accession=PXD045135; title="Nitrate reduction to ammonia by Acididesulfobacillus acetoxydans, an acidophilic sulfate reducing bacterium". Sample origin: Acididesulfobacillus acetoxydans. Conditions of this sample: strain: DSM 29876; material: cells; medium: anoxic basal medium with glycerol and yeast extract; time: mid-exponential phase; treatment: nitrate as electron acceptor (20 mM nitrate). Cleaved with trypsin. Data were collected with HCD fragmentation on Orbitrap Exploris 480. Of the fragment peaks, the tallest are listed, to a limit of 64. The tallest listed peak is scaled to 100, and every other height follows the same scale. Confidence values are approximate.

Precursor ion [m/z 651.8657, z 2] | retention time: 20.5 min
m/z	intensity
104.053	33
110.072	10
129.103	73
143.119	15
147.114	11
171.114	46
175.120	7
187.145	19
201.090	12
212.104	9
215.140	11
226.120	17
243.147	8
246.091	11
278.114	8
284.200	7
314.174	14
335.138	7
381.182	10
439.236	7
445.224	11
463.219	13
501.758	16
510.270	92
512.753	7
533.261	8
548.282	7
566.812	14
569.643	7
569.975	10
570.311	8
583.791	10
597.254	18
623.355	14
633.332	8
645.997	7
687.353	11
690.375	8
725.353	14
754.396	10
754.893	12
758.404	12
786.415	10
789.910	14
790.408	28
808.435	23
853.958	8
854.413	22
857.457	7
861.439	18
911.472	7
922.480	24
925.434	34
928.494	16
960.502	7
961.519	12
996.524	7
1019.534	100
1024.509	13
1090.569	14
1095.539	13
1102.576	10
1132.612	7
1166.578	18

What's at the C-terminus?
That is arginine (R).

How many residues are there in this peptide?
It contains 12 residues.

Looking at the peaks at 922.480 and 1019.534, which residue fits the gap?
They sit 97.054 apart, and that matches proline (P) (residue mass 97.053).

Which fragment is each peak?
143.119 [a2] | 171.114 [b2] | 175.120 [y1] | 284.200 [b3] | 439.236 [y3] | 501.758 [y9-NH3^2] | 510.270 [y4] | 566.812 [y10^2] | 623.355 [y5] | 808.435 [y7] | 922.480 [y8] | 1019.534 [y9] | 1132.612 [y10]

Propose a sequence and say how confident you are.
VALPNGQIAYTR [99%]
Probably co-isolated: MNKAELVAAVAEKTDM[Oxidation]SK, 3+, precursor 651.34. Ions: 147.114 [y1] | 246.091 [b2] | 381.182 [y3] | 445.224 [b4] | 597.254 [y5] | 687.353 [b6] | 725.353 [y6] | 857.457 [b8] | 925.434 [y8] | 928.494 [b9] | 1024.509 [y9] | 1095.539 [y10] | 1166.578 [y11]